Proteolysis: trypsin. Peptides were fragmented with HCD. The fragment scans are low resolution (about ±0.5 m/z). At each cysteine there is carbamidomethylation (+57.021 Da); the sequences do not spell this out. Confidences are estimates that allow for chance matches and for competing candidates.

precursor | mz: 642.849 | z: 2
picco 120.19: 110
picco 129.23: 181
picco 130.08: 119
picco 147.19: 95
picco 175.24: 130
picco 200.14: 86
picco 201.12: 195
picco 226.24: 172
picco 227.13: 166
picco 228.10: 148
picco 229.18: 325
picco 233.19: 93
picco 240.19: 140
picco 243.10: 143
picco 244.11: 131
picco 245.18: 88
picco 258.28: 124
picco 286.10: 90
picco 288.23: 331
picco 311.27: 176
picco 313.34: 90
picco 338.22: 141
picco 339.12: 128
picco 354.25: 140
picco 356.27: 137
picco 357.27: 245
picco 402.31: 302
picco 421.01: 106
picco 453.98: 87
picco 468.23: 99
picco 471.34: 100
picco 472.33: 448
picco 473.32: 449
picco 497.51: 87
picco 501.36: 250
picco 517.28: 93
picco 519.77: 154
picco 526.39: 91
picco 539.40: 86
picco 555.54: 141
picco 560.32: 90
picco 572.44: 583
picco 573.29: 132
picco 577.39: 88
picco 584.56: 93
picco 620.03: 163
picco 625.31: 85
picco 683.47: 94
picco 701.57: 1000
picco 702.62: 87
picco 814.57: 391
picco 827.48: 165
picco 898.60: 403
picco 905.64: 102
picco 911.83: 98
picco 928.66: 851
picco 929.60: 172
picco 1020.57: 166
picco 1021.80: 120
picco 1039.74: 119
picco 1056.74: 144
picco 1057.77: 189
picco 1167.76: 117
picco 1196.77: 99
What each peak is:
  175.24 y1 +R
  288.23 y2 +L
  402.31 y3 +N
  501.36 y4 +V
  572.44 y5 +A
  701.57 y6 +E
  814.57 y7 +L
  928.66 y8 +N
  1056.74 y9 +Q
  229.18 b2 +VE
  357.27 b3 +Q
  471.34 b4 +N
  683.47 y6-H2O
  201.12 a2
  573.29 y5 13C
  702.62 y6 13C
  929.60 y8 13C
Best match: VEQNLEAVNLR
Conf.: very high
Modifications: none
Explained intensity: 45%
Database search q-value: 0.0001
Source protein: Histidine utilization repressor HutC, putative (DR_0265, Q9RXP4)
Residues: 195-205
Species: Deinococcus radiodurans
Measured neutral mass: 1283.683 Da